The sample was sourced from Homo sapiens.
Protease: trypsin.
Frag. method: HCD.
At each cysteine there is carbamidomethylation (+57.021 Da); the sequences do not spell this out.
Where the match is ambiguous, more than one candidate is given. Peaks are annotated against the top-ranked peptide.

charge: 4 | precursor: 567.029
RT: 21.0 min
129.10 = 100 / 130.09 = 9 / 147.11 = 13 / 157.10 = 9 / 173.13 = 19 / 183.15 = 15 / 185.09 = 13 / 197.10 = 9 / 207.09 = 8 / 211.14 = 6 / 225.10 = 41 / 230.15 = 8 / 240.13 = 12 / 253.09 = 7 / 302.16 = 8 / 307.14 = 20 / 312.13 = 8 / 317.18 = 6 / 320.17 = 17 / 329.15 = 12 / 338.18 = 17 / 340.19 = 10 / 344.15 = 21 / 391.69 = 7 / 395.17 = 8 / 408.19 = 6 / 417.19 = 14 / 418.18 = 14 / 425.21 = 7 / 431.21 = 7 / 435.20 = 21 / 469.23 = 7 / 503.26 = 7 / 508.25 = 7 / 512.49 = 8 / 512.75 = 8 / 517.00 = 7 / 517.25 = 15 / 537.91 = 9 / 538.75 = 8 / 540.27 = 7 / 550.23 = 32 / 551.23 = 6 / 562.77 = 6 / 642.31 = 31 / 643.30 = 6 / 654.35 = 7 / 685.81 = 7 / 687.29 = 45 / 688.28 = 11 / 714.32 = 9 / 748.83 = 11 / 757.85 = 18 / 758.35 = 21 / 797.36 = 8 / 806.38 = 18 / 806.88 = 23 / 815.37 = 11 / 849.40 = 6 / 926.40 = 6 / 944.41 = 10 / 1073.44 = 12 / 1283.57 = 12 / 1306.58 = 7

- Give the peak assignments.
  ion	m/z
y1	147.11
y2	307.14
y3	435.20
y4	550.23
y5	687.29
y5 2+	344.15
y6	815.37
y6 2+	408.19
y7	944.41
y10 2+	642.31
y11 2+	685.81
y12 2+	714.32
y13 2+	757.85
y14 2+	806.38
y14 3+	537.91
y17 3+	643.30
y18 4+	517.00
y19 4+	538.75
b3	338.18
b4	425.21
b6	654.35
b11 2+	540.27
y1-H2O	129.10
y1-NH3	130.09
y3-H2O	417.19
y3-NH3	418.18
y6-H2O	797.36
y7-H2O	926.40
y13-H2O 2+	748.83
b3-H2O	320.17
b5-H2O	508.25
a2	173.13
precursor-NH3 4+	562.77
internal PS-CO	157.10
internal PL-CO	183.15
internal PS	185.09
internal SH-CO	197.10
internal SH-H2O	207.09
internal PL	211.14
internal SH	225.10
internal TK	230.15
internal HD	253.09
internal SHS	312.13
internal STK	317.18
internal PSGS	329.15
internal PLE	340.19
internal PLEE	469.23
y18 4+ 13C	517.25
y13 2+ 13C	758.35
y14 2+ 13C	806.88

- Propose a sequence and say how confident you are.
  LSHSTKPSGSPLEEKHDQCK
Reliability: 0.99
Could also be: none in contention